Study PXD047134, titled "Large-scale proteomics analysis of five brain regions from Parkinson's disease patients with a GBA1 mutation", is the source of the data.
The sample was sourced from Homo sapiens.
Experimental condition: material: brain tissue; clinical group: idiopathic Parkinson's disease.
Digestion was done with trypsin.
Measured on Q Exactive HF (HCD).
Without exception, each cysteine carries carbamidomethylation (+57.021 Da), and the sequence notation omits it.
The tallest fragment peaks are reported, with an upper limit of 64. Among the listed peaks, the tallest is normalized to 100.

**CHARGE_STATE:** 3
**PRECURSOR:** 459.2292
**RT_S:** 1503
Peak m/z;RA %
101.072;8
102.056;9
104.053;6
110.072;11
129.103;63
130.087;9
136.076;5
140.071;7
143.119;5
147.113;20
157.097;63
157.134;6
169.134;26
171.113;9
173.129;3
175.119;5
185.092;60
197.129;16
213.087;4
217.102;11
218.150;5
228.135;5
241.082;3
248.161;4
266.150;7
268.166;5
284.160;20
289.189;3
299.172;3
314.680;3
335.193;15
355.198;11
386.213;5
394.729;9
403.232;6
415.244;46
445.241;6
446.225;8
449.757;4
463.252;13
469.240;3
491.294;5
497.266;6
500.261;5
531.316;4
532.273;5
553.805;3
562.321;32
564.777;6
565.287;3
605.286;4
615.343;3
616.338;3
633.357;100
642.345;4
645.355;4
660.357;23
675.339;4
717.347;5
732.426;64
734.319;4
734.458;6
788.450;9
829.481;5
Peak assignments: immonium Q 101.072, a1 102.056, y1-H2O 129.103, y1-NH3 130.087, y1 147.113, b2-H2O 213.087, y2 218.150, y3 289.189, y5 403.232, y10-H2O 2+ 500.261, y6 532.273, y11-NH3 2+ 564.777, y7 645.355
Suggested sequence: ETQEDKLEGGAAK - probable
Monoisotopic mass: 1374.6627 Da; Precursor error: +2.2 ppm; Explained intensity: 17%; Bond coverage: 6 of 12; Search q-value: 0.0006; Protein's organism: Homo sapiens; Observed mass: 1374.666 Da
Looks chimeric with: SPVAVQSTK (2+, m/z 458.76): b2 185.092, y2 248.161, b3 284.160, y3 335.193, b4 355.198, y4 463.252, y5 562.321, y6 633.357, y7 732.426, y8 829.481